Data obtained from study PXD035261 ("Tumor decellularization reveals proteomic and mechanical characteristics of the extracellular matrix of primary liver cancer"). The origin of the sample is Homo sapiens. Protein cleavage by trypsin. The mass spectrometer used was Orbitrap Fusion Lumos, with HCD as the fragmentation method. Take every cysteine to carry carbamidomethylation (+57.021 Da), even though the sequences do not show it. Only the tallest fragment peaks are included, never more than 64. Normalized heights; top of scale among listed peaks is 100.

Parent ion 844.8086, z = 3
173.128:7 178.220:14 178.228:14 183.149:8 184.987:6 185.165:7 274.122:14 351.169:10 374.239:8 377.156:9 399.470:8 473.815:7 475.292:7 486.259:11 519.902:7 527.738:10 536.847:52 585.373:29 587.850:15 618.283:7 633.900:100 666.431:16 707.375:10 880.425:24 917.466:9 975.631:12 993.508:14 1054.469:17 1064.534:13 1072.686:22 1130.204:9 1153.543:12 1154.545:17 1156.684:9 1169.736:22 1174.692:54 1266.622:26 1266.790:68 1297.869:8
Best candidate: LCPGGAGGQQQVLPPPPLVPVVPVR (90%)
PTMs: only the fixed ones; Chemical formula: C115H190N32O30S; Monoisotopic mass: 2531.4046 Da; Precursor error: -0.3 ppm; Explained intensity: 57%; Source protein: Angiopoietin-related protein 6 (ANGPTL6, Q8NI99); Observed mass: 2531.404 Da
Ions assigned:
274.122 → b2
536.847 → y10++
585.373 → y11++
633.900 → y12++
666.431 → y6
975.631 → y9
1054.469 → b11
1072.686 → y10
1153.543 → b12
1154.545 → b12 iso1
1169.736 → y11
1266.622 → b13
1266.790 → y12